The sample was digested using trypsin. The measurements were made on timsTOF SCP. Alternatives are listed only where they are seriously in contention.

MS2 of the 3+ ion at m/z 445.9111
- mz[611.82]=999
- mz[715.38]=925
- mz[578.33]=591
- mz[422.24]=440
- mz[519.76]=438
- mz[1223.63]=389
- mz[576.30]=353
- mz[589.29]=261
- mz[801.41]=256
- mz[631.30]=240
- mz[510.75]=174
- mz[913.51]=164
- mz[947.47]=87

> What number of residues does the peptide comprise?
Residue count: 11.

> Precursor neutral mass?
1334.711 Da, found by subtracting 1.00728 from the m/z and multiplying the difference by 3.

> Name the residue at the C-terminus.
Lysine, K.

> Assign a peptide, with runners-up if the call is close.
#1 LAIHWHGVFQK	0.99

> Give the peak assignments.
422.24 [y3] | 519.76 [y8 2+] | 576.30 [y9 2+] | 578.33 [y5] | 611.82 [y10 2+] | 715.38 [y6]

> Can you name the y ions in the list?
y3, y5, y6, y8, y9 and y10.

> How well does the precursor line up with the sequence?
The calculated m/z equals 445.9155; accordingly, the error equals -9.9 ppm.

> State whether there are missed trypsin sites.
Missed sites: 0.

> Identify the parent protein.
Laccase BP76 (A0A0S3AND7), residues 135 to 145.